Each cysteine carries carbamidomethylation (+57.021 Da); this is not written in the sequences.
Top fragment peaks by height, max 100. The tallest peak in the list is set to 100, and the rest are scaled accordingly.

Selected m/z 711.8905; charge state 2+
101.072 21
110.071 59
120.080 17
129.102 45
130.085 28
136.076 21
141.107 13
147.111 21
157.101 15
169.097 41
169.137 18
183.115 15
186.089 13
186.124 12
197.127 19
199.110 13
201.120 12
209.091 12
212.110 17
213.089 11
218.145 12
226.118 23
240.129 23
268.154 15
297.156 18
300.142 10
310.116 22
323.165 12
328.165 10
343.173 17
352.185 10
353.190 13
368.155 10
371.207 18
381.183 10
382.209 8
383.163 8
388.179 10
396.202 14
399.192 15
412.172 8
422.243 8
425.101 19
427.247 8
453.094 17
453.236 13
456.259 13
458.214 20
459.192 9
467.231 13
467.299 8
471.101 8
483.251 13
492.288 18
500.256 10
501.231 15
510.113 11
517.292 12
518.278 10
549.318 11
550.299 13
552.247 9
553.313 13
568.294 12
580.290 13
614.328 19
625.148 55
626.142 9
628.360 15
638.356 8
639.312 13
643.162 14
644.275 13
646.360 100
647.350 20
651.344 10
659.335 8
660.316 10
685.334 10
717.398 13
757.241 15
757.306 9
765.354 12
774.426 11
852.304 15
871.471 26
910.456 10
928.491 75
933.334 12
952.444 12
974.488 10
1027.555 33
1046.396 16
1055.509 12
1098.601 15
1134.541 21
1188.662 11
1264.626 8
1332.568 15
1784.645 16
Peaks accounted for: 147.111 (y1+), 492.288 (y4+), 646.360 (y6+), 717.398 (y7+), 774.426 (y8+), 871.471 (y9+), 928.491 (y10+), 1027.555 (y11+), 1098.601 (y12+), 157.101 (b2+), 130.085 (y1-NH3+), 628.360 (y6-H2O+), 129.102 (a2+), 226.118 (internal GAP), 297.156 (internal GAPA), 422.243 (internal PAVGP), 500.256 (internal PGPFT), 120.080 (immonium F)
Hits:
1. VGAPAVGPGAPGPFTK (high, 99%)
PTMs: none
Monoisotopic mass: 1421.7667 Da
Error: -0.2 ppm
Bonds covered: 10 of 15
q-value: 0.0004
Precursor neutral mass: 1421.766 Da

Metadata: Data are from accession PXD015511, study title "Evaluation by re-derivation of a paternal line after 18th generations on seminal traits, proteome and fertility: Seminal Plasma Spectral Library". Taxon: Oryctolagus cuniculus. Experimental condition: strain: paternal line R; material: seminal plasma; extract: 1D SDS-PAGE gel slices, in-gel trypsin digest. The peptides come from proteins digested with trypsin. Source instrument: TripleTOF 5600.